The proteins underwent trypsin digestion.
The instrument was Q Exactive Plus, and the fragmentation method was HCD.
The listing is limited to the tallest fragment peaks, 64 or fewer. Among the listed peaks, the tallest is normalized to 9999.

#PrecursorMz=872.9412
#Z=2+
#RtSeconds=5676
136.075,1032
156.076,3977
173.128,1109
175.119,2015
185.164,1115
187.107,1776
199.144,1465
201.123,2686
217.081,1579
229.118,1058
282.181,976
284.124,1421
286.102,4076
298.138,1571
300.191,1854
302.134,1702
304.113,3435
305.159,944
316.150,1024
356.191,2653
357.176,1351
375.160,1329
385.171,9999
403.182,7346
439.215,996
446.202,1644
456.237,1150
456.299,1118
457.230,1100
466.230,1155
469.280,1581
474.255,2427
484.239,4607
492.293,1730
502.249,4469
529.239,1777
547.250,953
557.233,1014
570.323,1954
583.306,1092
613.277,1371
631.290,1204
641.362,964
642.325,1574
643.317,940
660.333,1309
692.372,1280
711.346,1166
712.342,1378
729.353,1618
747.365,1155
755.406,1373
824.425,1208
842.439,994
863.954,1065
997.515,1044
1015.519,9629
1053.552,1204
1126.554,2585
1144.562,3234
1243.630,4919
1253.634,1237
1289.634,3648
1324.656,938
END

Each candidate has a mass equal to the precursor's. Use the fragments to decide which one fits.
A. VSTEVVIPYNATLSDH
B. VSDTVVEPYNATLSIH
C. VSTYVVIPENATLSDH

Choose B, VSDTVVEPYNATLSIH. How many b and y ions does each candidate match? 4 for A, 13 for B and 4 for C.

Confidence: 99%
Annotated peaks: y1 = 156.076 | y3 = 356.191 | y4 = 469.280 | y5 = 570.323 | y6 = 641.362 | y7 = 755.406 | y9 = 1015.519 | y10 = 1144.562 | y11 = 1243.630 | b2 = 187.107 | b3 = 302.134 | b4 = 403.182 | b5 = 502.249 | y9-H2O = 997.515 | y10-H2O = 1126.554 | b3-H2O = 284.124 | b4-H2O = 385.171 | b5-H2O = 484.239 | b6-H2O = 583.306 | a5 = 474.255 | internal TV-CO = 173.128 | internal VV = 199.144 | internal TV = 201.123 | internal DT = 217.081 | internal VE = 229.118 | internal TVV-H2O = 282.181 | internal SDT-H2O = 286.102 | internal DTV-H2O = 298.138 | internal TVV = 300.191 | internal SDT = 304.113 | internal DTV = 316.150 | internal PYNA = 446.202 | internal PYNAT = 547.250 | internal PYNATL = 660.333 | immonium Y = 136.075